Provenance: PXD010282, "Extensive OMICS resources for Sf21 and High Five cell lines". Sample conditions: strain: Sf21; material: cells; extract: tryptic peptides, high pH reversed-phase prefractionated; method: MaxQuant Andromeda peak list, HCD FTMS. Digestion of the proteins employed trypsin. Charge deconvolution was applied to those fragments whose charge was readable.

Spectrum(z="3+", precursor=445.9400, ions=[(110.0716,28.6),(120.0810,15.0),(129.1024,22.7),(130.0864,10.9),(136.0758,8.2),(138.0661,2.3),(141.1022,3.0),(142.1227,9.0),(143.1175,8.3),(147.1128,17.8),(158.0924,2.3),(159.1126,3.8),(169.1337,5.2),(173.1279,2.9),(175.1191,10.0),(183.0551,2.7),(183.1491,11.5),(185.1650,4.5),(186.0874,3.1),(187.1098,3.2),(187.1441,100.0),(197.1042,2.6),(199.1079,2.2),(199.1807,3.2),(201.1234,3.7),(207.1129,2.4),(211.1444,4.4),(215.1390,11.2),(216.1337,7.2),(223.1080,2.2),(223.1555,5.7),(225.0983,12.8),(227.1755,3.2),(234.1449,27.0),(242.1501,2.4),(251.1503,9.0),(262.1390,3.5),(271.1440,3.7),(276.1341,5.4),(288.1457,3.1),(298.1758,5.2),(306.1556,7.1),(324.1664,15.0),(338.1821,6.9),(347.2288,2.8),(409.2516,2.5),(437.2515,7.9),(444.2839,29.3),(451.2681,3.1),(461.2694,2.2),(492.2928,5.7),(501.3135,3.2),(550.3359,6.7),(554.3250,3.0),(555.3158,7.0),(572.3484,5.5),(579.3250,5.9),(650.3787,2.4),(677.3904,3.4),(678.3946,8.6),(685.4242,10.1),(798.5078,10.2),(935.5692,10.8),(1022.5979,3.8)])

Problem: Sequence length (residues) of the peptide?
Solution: Length: 12 residues.

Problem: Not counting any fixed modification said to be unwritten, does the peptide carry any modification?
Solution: Nope.

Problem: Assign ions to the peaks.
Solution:
147.1128: y_1 +K
234.1449: y_2 +S
347.2288: y_3 +I
444.2839: y_4 +P
685.4242: y_6 +LQ
798.5078: y_7 +L
935.5692: y_8 +H
1022.5979: y_9 +S
215.1390: b_2 +TI
129.1024: y_1-H2O
130.0864: y_1-NH3
216.1337: y_2-H2O
554.3250: y_5-H2O
555.3158: y_5-NH3
187.1441: a_2
159.1126: internal VS-CO
173.1279: internal IS-CO
183.1491: internal PI-CO
187.1098: internal VS
197.1042: internal SH-CO
199.1807: internal LL-CO
201.1234: internal IS
211.1444: internal PI
223.1555: internal HL-CO
225.0983: internal SH
227.1755: internal LL
242.1501: internal LQ
251.1503: internal HL
298.1758: internal PIS
306.1556: internal VSH-H2O
324.1664: internal VSH
338.1821: internal SHL
437.2515: internal IVSH
451.2681: internal SHLL
492.2928: internal HLLQ
110.0716: imm H

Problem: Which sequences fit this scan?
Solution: TIVSHLLQPISK [99%]

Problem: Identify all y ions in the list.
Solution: y1, y2, y3, y4, y6, y7, y8 and y9.

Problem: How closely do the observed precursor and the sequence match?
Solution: The m/z calculates to 445.9380, so the error is +4.5 ppm.

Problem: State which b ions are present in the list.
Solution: b2.

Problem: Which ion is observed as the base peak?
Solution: The ion a_2 gives the peak at m/z 187.1441; it corresponds to the first 2 residues (TI), charge 1+, minus CO.